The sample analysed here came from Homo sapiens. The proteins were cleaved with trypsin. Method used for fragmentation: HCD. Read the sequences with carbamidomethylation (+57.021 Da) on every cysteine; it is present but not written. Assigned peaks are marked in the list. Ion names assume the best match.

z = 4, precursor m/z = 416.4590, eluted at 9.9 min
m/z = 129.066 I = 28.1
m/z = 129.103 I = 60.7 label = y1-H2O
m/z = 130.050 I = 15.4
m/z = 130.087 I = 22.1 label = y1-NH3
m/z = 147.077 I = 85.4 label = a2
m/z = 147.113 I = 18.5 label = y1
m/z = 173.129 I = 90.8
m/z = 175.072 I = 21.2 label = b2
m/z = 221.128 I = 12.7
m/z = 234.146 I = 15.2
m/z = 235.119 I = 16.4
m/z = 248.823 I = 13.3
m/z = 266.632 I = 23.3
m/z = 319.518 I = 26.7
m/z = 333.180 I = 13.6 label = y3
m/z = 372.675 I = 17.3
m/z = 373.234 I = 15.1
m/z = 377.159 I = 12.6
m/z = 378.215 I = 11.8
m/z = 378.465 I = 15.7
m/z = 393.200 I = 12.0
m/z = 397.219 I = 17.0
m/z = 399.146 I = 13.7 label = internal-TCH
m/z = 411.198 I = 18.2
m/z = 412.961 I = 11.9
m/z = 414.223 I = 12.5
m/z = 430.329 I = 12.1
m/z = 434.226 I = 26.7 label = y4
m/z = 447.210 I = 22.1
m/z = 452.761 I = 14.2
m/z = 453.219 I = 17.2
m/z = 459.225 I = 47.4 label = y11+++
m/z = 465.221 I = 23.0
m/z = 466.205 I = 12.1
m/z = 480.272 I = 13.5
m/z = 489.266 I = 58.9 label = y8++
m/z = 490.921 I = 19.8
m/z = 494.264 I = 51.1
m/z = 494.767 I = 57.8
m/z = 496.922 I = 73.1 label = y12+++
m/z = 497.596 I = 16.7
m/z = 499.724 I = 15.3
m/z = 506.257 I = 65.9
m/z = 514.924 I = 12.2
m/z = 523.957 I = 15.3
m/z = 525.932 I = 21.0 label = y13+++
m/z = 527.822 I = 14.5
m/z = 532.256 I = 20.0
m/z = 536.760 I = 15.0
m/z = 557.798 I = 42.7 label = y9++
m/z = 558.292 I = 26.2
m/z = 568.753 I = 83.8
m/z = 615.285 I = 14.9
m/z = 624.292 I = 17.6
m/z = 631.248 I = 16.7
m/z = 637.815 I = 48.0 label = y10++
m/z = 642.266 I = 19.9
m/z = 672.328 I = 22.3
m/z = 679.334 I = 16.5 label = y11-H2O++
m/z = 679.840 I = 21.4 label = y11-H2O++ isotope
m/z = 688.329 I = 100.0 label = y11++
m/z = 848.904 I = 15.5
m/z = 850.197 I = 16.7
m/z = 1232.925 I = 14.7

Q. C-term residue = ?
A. Lysine, K.

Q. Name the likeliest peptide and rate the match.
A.
1. SSLTCHHRLHTGEK: 0.99

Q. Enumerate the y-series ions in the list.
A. y1, y3, y4, y8, y9, y10, y11, y12 and y13.